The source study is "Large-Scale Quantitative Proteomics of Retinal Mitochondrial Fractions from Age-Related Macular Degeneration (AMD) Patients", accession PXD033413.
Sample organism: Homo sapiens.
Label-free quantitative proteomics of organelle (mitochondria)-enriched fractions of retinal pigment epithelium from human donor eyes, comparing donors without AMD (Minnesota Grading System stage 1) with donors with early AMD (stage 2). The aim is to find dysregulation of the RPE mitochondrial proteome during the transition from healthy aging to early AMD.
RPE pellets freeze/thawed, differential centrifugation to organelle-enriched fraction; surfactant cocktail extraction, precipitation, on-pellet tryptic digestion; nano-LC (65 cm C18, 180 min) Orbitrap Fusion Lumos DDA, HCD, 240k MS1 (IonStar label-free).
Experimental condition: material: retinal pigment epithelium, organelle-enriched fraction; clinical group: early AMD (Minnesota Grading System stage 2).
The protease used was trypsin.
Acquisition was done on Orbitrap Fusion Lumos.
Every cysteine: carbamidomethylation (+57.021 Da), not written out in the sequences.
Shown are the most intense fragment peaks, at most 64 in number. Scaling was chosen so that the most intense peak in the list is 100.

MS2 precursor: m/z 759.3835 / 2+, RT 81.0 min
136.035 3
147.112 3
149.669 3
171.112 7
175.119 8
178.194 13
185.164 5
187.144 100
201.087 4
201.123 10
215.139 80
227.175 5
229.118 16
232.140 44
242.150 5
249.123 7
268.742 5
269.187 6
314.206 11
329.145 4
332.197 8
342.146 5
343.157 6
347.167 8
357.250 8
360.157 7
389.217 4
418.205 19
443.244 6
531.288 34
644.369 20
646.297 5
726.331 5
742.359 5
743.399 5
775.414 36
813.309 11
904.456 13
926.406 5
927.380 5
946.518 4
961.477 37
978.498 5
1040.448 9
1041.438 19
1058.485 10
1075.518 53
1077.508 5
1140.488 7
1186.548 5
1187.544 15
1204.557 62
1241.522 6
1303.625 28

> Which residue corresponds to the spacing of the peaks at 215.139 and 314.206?
Spacing 99.067 -> valine (V), residue mass 99.068.

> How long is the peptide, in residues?
Number of residues: 14.

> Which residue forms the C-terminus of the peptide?
Arginine, i.e. R.

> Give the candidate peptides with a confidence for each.
#1 TLVENGEMILADGR, probability 99%

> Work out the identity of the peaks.
y1 (175.119), a2 (187.144), internal-VE-CO (201.123), b2 (215.139), internal-IL (227.175), internal-VE (229.118), y2 (232.140), b3 (314.206), y3 (347.167), y4 (418.205), b4 (443.244), y5 (531.288), y6 (644.369), b7-NH3 (726.331), y7 (775.414), y8 (904.456), y9 (961.477), y10-NH3 (1058.485), y10 (1075.518), y11-H2O (1186.548), y11-NH3 (1187.544), y11 (1204.557), y12 (1303.625)

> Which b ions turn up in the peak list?
b2, b3 and b4.

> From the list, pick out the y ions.
y1, y2, y3, y4, y5, y6, y7, y8, y9, y10, y11 and y12.

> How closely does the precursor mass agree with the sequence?
That is an error of -2.0 ppm, since the calculated m/z is 759.3850.

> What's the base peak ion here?
The peak at m/z 187.144 comes from a2, that is, the first 2 residues (TL), charge 1+, minus CO.